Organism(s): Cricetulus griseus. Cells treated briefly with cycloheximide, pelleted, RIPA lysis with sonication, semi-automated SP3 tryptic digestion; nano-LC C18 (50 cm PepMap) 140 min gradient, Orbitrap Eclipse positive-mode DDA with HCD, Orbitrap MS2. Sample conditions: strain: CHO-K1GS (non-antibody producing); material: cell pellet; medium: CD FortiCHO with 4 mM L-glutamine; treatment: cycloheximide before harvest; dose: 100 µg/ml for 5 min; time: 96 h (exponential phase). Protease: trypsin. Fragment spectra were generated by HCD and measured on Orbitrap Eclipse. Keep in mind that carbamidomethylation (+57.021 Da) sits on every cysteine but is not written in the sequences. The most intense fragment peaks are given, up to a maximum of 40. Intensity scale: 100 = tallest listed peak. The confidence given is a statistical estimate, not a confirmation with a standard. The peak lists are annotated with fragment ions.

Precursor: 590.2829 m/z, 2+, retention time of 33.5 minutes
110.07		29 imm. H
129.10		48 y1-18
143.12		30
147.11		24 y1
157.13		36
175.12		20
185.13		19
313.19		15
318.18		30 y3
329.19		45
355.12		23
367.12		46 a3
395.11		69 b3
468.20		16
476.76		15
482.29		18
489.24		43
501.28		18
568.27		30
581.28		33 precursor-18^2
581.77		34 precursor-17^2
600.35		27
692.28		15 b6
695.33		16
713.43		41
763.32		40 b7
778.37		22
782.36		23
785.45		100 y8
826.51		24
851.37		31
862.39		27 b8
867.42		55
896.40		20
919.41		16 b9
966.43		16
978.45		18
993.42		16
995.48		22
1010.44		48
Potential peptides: {"CN(-nh3)HPSLAVGNK": 0.70}